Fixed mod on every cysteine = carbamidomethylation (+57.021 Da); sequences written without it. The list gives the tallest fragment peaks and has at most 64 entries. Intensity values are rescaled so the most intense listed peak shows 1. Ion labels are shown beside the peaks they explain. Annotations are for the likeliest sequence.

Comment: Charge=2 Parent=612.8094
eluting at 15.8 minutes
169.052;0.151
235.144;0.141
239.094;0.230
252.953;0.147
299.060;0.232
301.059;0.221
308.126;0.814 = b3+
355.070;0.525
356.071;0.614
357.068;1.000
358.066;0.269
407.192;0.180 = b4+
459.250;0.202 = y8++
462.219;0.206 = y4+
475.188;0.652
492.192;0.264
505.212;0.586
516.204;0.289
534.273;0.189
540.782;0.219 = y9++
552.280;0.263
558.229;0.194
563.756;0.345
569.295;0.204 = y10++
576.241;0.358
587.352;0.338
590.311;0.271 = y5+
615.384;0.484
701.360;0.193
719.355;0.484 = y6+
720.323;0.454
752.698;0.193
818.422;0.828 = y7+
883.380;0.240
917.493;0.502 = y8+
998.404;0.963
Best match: SGYVVEKEGEK (confidence 0.99)
Chemical formula: C53H85N13O20
Calculated mass: 1223.6034 Da
Precursor mass error: +0.7 ppm
Explained intensity: 29%
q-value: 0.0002
Order taken from the database: E8-K11

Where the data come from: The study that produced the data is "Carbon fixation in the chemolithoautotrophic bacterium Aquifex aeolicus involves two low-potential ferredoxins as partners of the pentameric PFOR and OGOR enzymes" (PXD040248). The biological source of the sample is Aquifex aeolicus. Sample details: strain: VF5; material: cells; medium: SME mineral medium with H2/CO2 and thiosulfate; time: late exponential phase; extract: soluble fraction. Peptides were generated by digestion with trypsin. Acquired on Q Exactive with HCD.